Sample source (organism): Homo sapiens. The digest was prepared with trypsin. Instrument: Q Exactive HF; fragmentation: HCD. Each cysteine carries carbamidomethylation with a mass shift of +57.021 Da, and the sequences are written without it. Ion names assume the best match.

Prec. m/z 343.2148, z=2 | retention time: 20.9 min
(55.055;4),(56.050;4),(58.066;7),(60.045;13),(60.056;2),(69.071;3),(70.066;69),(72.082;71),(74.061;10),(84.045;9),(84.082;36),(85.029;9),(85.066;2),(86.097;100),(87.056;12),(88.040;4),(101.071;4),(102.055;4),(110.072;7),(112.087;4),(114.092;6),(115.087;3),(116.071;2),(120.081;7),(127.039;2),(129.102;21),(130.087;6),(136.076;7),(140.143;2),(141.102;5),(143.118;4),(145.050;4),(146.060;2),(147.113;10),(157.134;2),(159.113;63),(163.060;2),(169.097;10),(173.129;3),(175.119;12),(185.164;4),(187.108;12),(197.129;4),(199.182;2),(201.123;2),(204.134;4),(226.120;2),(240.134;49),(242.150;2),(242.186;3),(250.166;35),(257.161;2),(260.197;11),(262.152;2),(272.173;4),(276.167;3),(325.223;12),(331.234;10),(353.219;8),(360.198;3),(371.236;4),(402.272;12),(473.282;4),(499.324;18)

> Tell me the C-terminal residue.
Lysine [K].

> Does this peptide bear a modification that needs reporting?
No, nothing to report.

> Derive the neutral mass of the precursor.
The expression (m/z − 1.00728) × 2 evaluates to 684.415 Da.

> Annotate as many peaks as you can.
147.113 y1 +K; 260.197 y2 +L; 331.234 y3 +A; 402.272 y4 +A; 499.324 y5 +P; 250.166 y5^2; 187.108 b2 +SV; 129.102 y1-H2O; 130.087 y1-NH3; 242.186 y2-H2O; 169.097 b2-H2O; 60.045 a1; 159.113 a2; 197.129 int(VP); 240.134 int(PAA); 353.219 int(PAAL); 70.066 immonium P; 72.082 immonium V; 84.082 immonium K-NH3; 86.097 immonium L/I

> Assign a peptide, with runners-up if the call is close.
SVPAALK
Estimated confidence: 95%

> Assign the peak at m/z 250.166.
m/z 250.166 corresponds to y5^2, i.e. the last 5 residues (PAALK), charge 2+.

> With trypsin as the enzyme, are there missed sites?
None.

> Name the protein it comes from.
Fibronectin type-III domain-containing protein 3A (FNDC3A, Q9Y2H6), residues 1045 to 1051.

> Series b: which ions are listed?
b2.